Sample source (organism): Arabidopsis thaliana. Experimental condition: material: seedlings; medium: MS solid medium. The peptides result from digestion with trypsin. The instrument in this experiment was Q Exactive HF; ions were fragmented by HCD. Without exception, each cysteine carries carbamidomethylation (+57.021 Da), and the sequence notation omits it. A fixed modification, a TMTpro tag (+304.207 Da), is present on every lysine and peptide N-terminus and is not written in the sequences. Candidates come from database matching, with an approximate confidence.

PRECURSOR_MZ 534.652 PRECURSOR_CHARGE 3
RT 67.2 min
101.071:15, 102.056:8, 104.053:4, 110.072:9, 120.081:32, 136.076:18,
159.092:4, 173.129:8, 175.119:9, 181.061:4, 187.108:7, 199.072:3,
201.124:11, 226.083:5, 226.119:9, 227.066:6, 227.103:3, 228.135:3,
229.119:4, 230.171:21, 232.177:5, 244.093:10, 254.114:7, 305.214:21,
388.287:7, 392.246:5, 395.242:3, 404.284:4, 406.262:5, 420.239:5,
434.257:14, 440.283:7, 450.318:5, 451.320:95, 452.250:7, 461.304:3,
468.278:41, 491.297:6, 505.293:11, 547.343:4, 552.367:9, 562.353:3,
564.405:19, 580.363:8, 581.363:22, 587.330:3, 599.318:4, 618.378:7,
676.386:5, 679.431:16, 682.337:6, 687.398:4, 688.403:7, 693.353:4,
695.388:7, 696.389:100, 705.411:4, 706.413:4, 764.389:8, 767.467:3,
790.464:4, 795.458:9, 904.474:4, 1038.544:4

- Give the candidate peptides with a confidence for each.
  YIDVQDIK (prob. 99%)

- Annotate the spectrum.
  {"y1": 451.32, "y2": 564.41, "y3": 679.43, "b1": 468.28, "b2": 581.36, "b3": 696.39, "b4": 795.46, "b6": 1038.54, "y4-NH3": 790.46, "y4-H2O++": 395.24, "a1": 440.28, "a4": 767.47, "internal ID-CO": 201.12, "internal VQ": 228.14, "internal ID": 229.12, "internal QD": 244.09, "imm. Q": 101.07, "imm. Y": 136.08, "cleaved tag": 305.21}